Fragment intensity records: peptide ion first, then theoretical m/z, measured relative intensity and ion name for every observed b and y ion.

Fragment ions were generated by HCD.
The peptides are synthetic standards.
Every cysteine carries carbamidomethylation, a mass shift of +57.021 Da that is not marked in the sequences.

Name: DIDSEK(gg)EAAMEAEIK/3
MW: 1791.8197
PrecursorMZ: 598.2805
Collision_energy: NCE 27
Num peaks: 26
147.113 16 y_1+
229.118 56 b_2+
260.197 21 y_2+
344.145 16 b_3+
360.683 11 y_6++
389.239 8 y_3+
396.202 4 y_7++
460.277 29 y_4+
466.204 3 b_7++
501.722 5 b_8++
537.241 4 b_9++
560.220 3 b_5+
589.319 65 y_5+
617.311 31 y_10++
681.832 9 y_11++
720.360 87 y_6+
725.348 28 y_12++
782.862 100 y_13++
791.397 75 y_7+
802.358 5 b_6+
862.434 55 y_8+
931.400 11 b_7+
991.477 44 y_9+
1002.437 10 b_8+
1073.475 16 b_9+
1233.614 6 y_10+

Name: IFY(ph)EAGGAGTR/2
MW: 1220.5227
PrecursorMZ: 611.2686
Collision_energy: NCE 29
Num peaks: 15
175.119 3 y_1+
261.160 24 b_2+
276.167 1 y_2+
333.188 8 y_3+
404.225 5 y_4+
461.247 11 y_5+
504.189 23 b_3+
518.268 43 y_6+
554.727 72 y_10++
589.305 39 y_7+
633.232 10 b_4+
704.269 3 b_5+
718.348 41 y_8+
961.378 100 y_9+
1108.446 23 y_10+

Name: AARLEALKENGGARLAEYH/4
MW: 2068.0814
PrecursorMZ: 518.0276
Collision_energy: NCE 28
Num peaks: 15
156.077 100 y_1+
319.140 43 y_2+
448.893 29 y_12+++
487.246 14 y_9++
491.788 14 b_9++
510.267 29 y_14+++
541.309 29 b_5+
544.268 43 y_10++
584.323 71 b_17+++
608.789 71 y_11++
612.346 43 b_6+
638.678 29 b_18+++
672.836 29 y_12++
725.430 43 b_7+
875.982 14 b_17++

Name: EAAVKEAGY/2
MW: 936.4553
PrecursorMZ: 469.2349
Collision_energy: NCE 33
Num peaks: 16
182.081 93 y_1+
201.087 20 b_2+
239.103 40 y_2+
272.124 7 b_3+
310.140 3 y_3+
333.676 2 y_6++
369.195 3 y_7++
371.193 2 b_4+
439.182 5 y_4+
499.287 15 b_5+
567.277 100 y_5+
628.330 1 b_6+
666.346 30 y_6+
737.383 24 y_7+
756.389 2 b_8+
808.420 3 y_8+

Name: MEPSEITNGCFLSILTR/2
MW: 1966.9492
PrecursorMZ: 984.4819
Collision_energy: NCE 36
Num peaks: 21
175.119 19 y_1+
261.090 22 b_2+
276.167 16 y_2+
358.143 2 b_3+
389.251 26 y_3+
445.175 3 b_4+
502.335 12 y_4+
574.218 6 b_5+
589.367 35 y_5+
687.302 1 b_6+
702.451 18 y_6+
849.519 24 y_7+
854.440 1 y_15++
1009.550 21 y_8+
1066.571 62 y_9+
1180.614 56 y_10+
1281.662 100 y_11+
1394.746 31 y_12+
1523.789 7 y_13+
1610.821 7 y_14+
1707.873 5 y_15+

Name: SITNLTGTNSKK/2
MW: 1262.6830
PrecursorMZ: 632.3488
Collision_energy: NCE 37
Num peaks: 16
147.113 24 y_1+
201.123 77 b_2+
275.208 13 y_2+
302.171 16 b_3+
362.240 14 y_3+
368.203 3 y_7++
416.214 10 b_4+
476.283 16 y_4+
529.298 5 b_5+
532.291 4 y_10++
577.330 12 y_5+
634.352 59 y_6+
735.400 100 y_7+
848.484 45 y_8+
962.527 31 y_9+
1063.574 42 y_10+

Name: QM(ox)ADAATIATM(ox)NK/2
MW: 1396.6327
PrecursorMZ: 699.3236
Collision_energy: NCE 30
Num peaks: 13
147.113 11 y_1+
261.156 23 y_2+
276.101 34 b_2+
347.138 5 b_3+
408.191 23 y_3+
509.239 43 y_4+
580.276 80 y_5+
693.360 48 y_6+
794.408 100 y_7+
865.445 73 y_8+
936.482 52 y_9+
1051.509 39 y_10+
1122.546 57 y_11+